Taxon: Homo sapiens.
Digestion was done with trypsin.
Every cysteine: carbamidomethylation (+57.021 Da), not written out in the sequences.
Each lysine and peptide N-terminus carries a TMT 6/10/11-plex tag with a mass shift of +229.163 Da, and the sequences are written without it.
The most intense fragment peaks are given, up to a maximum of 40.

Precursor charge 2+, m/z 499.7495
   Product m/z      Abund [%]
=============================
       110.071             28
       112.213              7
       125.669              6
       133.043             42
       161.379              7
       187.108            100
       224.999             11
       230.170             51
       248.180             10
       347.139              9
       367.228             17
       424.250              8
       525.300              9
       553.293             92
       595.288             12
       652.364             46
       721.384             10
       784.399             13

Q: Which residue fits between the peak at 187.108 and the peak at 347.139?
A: Gap 160.031: cysteine (C) with carbamidomethylation, residue mass 160.031.

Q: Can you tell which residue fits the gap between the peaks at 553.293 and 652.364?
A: Taking the difference yields 99.071, in agreement with valine (V), residue mass 99.068.

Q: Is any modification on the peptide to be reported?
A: No, none.

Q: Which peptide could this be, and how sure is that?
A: HGEVCPA - 98%

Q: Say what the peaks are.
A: 110.071 [imm H], 133.043 [imm C(cam)], 187.108 [y2], 230.170 [intact tag], 347.139 [y3], 367.228 [b1], 424.250 [b2], 525.300 [a3], 553.293 [b3], 652.364 [b4]